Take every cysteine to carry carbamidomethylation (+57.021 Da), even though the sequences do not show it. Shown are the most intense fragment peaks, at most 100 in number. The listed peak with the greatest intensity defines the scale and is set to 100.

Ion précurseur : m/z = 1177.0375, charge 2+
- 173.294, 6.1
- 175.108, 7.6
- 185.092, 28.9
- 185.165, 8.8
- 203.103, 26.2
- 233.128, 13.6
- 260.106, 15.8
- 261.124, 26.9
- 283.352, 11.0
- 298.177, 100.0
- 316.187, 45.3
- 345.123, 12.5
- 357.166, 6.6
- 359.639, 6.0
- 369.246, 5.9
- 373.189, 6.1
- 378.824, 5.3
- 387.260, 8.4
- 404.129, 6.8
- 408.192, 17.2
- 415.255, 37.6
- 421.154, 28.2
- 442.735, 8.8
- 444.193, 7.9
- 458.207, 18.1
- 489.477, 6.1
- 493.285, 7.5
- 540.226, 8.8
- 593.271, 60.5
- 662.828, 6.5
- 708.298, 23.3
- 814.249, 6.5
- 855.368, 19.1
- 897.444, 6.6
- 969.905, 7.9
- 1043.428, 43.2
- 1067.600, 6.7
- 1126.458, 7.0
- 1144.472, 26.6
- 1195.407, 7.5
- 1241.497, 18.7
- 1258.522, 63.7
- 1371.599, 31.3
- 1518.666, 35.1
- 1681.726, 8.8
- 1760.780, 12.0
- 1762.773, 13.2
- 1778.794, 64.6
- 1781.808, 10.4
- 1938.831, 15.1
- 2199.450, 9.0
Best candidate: TTIVCPYFINTGMFDGCQTK [firm, 98%]
Mods: only the fixed ones
Bonds covered: 13 of 19
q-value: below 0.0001
Protein's organism: Dicentrarchus labrax
Neutral mass: 2352.060 Da
Residues whose order the peaks leave open: G12-M13, G16-K20
Assigned peaks: 298.177 [b3-H2O] | 1778.794 [y15] | 1258.522 [y11] | 593.271 [y5] | 316.187 [b3] | 1043.428 [y9] | 415.255 [b4] | 1518.666 [y13] | 1371.599 [y12] | 185.092 [b2-H2O] | 421.154 [CPY internal] | 261.124 [PY internal] | 1144.472 [y10] | 203.103 [b2] | 708.298 [y6] | 855.368 [y7] | 1241.497 [y11-NH3] | 408.192 [PYF internal] | 260.106 [VC internal] | 1938.831 [y16] | 233.128 [PY-CO internal] | 1760.780 [b15] | 1681.726 [y14] | 387.260 [a4] | 969.905 [y16++] | 175.108 [a2] | 1126.458 [y10-H2O] | 373.189 [IVC internal]

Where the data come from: This sample is of Dicentrarchus labrax origin. Experimental condition: material: liver; time: 85 days of feeding. Digestion of the proteins employed trypsin. Data acquired on Q Exactive.